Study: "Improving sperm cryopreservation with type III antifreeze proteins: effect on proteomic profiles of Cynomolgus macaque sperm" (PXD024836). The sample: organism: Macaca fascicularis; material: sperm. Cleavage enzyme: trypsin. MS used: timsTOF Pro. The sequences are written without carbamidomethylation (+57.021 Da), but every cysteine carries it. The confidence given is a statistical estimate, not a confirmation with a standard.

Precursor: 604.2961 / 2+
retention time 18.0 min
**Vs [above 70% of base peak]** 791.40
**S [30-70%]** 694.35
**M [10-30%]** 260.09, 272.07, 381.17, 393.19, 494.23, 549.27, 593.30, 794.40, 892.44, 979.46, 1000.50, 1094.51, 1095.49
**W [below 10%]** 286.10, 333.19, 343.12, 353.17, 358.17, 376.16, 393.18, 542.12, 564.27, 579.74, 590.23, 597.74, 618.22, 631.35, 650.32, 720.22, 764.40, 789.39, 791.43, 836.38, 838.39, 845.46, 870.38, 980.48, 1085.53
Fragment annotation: y3 = 393.19, y4 = 494.23, y5 = 593.30, y6 = 694.35, y7 = 791.40, y8 = 892.44, y10 = 1094.51, y3-NH3 = 376.16
Peptide: LN[+0.9840]STPTVTSMR (95%)
PTMs: deamidation on N2
Chemical formula: C49H86N14O19S
Mass error: -11.4 ppm
Precursor neutral mass: 1206.578 Da